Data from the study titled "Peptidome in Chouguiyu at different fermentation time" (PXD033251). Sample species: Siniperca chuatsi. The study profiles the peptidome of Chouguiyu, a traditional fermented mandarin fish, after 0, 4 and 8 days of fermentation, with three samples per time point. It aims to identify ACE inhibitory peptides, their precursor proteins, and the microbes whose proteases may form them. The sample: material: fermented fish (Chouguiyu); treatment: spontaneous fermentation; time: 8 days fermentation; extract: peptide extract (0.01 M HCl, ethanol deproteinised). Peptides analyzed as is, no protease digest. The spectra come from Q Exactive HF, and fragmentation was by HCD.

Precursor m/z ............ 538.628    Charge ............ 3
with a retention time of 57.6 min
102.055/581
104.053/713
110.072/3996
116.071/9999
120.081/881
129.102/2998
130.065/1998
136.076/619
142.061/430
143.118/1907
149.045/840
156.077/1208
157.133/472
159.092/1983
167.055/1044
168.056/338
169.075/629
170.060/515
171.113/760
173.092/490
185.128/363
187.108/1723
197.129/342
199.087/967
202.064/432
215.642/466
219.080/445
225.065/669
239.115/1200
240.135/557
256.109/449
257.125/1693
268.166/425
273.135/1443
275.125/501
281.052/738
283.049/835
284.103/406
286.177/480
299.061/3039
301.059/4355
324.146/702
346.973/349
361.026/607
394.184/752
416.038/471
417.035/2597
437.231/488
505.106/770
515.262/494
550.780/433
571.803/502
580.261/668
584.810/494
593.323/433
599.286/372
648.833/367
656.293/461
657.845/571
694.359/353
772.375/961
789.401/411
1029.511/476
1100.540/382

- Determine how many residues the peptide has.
  15 residues.

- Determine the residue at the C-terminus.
  Proline, written P.

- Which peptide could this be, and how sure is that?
  GIADRMQKEITALAP
Assignment confidence: confident, 99%

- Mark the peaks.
  y1 = 116.07 | a2 = 143.12 | y2 = 187.11 | b7 = 772.38 | b2 = 171.11 | imm M = 104.05 | imm E = 102.06 | b12++ = 657.85 | b10++ = 571.80 | b9++ = 515.26 | int(ITA) = 286.18 | b9 = 1029.51 | int(ITA-H2O) = 268.17 | b12-H2O++ = 648.83

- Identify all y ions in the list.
  y1 and y2.

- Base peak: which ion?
  The ion at m/z 116.071 is y1, corresponding to the last residue (P), charge 1+.